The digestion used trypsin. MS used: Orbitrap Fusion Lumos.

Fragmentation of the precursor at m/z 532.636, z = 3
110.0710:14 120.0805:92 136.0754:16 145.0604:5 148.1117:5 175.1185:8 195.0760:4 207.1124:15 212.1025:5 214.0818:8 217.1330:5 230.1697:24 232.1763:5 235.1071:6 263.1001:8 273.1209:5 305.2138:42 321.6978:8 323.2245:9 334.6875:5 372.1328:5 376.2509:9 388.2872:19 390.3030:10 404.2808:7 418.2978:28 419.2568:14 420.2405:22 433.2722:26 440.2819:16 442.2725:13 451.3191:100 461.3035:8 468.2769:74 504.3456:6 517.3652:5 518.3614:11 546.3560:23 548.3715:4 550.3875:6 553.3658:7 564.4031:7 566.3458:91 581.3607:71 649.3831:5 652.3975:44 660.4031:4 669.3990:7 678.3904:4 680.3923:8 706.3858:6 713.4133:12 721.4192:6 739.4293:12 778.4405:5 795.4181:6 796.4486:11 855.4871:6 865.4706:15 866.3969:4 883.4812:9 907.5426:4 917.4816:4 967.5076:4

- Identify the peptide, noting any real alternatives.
  [TMTpro]-YLASGSFDK[TMTpro]
Estimated confidence: confident
Not ruled out: none

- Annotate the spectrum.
  - y1, 451.3191
- y2, 566.3458
- y3, 713.4133
- b1, 468.2769
- b2, 581.3607
- b3, 652.3975
- b4, 739.4293
- b5, 796.4486
- b6, 883.4812
- b4-H2O, 721.4192
- b5-H2O, 778.4405
- b6-H2O, 865.4706
- a1, 440.2819
- a2, 553.3658
- a6, 855.4871
- SG internal, 145.0604
- SF-CO internal, 207.1124
- SF internal, 235.1071
- FD internal, 263.1001
- Imm-F, 120.0805
- Imm-Y, 136.0754
- tag ion, 305.2138